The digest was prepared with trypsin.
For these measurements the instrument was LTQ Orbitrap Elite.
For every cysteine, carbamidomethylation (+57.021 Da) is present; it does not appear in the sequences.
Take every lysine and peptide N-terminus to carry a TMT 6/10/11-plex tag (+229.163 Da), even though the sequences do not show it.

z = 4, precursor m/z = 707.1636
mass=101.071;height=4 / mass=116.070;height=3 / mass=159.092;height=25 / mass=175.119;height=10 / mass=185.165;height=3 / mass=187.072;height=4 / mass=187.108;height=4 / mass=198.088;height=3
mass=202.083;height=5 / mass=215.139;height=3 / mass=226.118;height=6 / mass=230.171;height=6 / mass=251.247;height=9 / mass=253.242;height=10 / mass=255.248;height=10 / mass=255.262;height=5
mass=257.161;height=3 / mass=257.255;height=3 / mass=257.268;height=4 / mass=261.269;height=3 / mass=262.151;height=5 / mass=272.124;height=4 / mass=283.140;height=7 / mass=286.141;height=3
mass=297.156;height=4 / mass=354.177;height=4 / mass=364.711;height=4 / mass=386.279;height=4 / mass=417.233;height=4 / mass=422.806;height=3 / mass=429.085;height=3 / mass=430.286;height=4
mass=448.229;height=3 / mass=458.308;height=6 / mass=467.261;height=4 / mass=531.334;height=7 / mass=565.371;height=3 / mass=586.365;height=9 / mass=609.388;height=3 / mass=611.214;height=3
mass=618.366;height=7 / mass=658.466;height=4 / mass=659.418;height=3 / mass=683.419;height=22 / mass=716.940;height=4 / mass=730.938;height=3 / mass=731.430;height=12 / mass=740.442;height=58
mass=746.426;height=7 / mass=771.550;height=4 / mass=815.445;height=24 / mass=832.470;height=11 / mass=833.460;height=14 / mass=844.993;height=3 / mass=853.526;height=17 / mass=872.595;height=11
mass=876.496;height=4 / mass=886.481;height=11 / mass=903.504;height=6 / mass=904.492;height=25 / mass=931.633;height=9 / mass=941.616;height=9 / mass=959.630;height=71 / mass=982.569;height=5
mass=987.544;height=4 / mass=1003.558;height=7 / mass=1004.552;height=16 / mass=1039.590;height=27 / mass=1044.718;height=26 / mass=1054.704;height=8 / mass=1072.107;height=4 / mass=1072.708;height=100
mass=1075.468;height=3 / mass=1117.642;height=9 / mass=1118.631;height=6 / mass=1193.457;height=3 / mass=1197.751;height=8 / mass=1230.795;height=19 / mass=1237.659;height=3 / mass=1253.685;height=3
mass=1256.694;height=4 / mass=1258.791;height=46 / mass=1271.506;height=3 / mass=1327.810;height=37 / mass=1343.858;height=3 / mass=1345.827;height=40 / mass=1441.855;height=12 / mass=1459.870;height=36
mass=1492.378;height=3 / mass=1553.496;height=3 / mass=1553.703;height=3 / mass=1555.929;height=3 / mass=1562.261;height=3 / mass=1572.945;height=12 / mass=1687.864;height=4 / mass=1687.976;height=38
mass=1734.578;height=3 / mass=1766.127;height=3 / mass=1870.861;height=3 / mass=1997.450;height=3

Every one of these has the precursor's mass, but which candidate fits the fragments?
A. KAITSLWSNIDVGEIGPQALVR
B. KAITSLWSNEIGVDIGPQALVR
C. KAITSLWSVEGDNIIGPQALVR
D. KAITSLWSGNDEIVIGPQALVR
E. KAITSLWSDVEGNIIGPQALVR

Answer: A (KAITSLWSNIDVGEIGPQALVR). Looking at matched b and y ions, we get 21 for A, 16 for B, 15 for C, 15 for D and 17 for E.

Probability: 0.99
Ion assignments:
101.071  Q immonium
159.092  W immonium
175.119  y1
187.072  internal GE
202.083  internal SN
215.139  internal IT
226.118  internal PQ
230.171  whole tag
257.161  y2-NH3
272.124  internal DVG
283.140  internal GPQ
286.141  internal VGE
297.156  internal PQA
354.177  internal GPQA
386.279  b3^2
458.308  y4
586.365  y5
658.466  b2
683.419  y6
740.442  y7
771.550  b3
853.526  y8
872.595  b4
931.633  a5
941.616  b5-H2O
959.630  b5
982.569  y9
1039.590  y10
1044.718  a6
1054.704  b6-H2O
1072.107  b16^2
1072.708  b6
1230.795  a7
1253.685  y12
1258.791  b7
1327.810  b8-H2O
1345.827  b8
1441.855  b9-H2O
1459.870  b9
1555.929  b10-NH3
1572.945  b10
1687.976  b11
Likely co-fragmented peptide: LSTSQSAVLTATGLIWSR (3+), giving y2 262.151, b2 430.286, y3 448.229, b3 531.334, b4 618.366, b5 746.426, y7 832.470, b6 833.460, y8 903.504, b7 904.492, b8 1003.558, y9 1004.552, y10 1117.642